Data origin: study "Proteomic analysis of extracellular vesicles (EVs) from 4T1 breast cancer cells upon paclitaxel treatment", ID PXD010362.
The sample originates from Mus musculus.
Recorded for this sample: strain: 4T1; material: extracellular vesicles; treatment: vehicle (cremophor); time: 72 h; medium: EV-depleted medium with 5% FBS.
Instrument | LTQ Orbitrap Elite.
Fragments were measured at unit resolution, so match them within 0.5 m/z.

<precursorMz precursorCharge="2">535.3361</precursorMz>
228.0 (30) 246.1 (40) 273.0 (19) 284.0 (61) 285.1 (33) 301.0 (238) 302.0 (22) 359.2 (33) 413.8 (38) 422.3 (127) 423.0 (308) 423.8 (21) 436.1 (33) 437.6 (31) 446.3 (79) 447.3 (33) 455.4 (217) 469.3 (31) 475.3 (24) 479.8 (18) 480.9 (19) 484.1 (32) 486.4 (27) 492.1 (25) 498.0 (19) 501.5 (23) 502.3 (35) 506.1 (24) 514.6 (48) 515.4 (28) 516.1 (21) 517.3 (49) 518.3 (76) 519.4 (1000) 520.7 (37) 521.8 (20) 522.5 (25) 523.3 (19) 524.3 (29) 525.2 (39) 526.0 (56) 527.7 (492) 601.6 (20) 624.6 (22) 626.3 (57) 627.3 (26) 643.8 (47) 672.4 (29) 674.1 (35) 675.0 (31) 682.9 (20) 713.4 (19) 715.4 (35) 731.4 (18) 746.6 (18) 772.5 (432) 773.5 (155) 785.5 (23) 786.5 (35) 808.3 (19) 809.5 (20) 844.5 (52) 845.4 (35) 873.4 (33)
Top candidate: unknown
Precursor neutral mass: 1068.658 Da